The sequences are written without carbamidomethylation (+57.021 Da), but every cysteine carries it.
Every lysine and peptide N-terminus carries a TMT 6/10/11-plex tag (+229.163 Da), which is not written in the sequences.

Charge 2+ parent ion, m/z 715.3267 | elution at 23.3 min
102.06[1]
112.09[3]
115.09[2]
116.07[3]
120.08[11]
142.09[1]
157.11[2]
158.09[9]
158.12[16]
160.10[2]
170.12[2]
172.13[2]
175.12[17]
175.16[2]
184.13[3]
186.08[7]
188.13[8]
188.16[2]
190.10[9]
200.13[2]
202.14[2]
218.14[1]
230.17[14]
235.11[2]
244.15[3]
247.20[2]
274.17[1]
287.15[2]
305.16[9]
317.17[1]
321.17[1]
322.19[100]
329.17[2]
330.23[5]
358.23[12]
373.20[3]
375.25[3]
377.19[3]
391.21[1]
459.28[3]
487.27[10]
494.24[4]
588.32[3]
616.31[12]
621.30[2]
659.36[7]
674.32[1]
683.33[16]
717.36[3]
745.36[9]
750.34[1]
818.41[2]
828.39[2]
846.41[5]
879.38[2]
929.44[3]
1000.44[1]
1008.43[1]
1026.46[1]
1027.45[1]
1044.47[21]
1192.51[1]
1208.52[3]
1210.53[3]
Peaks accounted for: 175.12 -> y1 +R, 322.19 -> y2 +F, 358.23 -> b1 +Q, 487.27 -> b2 +E, 616.31 -> b3 +E, 745.36 -> b4 +E, 846.41 -> b5 +T, 157.11 -> y1-H2O, 158.09 -> y1-NH3, 305.16 -> y2-NH3, 621.30 -> y5-CH4SO, 750.34 -> y6-CH4SO, 879.38 -> y7-CH4SO, 1008.43 -> y8-CH4SO, 828.39 -> b5-H2O, 929.44 -> b6-CH4SO, 1044.47 -> b7-CH4SO, 330.23 -> a1, 459.28 -> a2, 588.32 -> a3, 717.36 -> a4, 818.41 -> a5, 683.33 -> parent-CH4SO++, 102.06 -> immonium E, 112.09 -> immonium R-NH3, 120.08 -> immonium F, 230.17 -> intact tag
Sequence: QEEETM(+15.99)DFR, very strong
Theoretical neutral mass: 1428.6394 Da
Matched intensity: 71%
Cleavages seen: 7 of 8
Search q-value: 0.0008
From protein: RAC-alpha serine/threonine-protein kinase (Akt1, P31750)
Precursor neutral mass: 1428.639 Da
Residues the ladder does not order: M6-D7

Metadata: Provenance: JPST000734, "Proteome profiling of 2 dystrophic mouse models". Sample organism: Mus musculus. Conditions of this sample: strain: C57BL/6 background; material: tibialis anterior muscle; health: mixed: healthy and Duchenne muscular dystrophy models; multiplexed genotypes: wild type, mdx, mdx52 (3 mice each); fraction: IEF fraction 14. The protease here was trypsin. Data were collected with HCD fragmentation on Q Exactive.